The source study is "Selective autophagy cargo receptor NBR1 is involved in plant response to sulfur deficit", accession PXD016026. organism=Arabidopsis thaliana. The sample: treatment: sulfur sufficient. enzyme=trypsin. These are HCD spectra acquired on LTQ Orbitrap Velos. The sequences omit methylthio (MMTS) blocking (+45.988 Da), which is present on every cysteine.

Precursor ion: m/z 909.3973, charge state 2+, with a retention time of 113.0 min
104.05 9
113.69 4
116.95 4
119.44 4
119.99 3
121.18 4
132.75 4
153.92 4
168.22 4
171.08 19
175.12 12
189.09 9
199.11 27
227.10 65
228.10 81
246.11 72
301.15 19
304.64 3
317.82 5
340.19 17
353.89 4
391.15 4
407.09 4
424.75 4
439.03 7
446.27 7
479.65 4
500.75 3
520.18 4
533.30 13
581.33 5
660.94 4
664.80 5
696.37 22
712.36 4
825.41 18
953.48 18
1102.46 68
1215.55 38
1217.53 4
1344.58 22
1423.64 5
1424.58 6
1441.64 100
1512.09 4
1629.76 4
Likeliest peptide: TSGMPEICQEYSGTLR
ID confidence: 0.99
Molecular formula: C74H120N20O27S3
Theoretical neutral mass: 1816.7794 Da
Precursor mass error: +0.4 ppm
Cleavages seen: 12 of 15
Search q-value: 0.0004
Taxon: Homo sapiens
Observed mass: 1816.780 Da
Order not shown by the fragments: T1-S2, G13-L15
Fragment ions: 104.05: imm M; 171.08: b2-H2O+; 175.12: y1+; 189.09: b2+; 199.11: int(PE-CO); 227.10: int(PE); 228.10: b3-H2O+; 246.11: b3+; 340.19: int(PEI); 446.27: y4+; 533.30: y5+; 696.37: y6+; 825.41: y7+; 953.48: y8+; 1102.46: y9+; 1215.55: y10+; 1344.58: y11+; 1423.64: y12-H2O+; 1441.64: y12+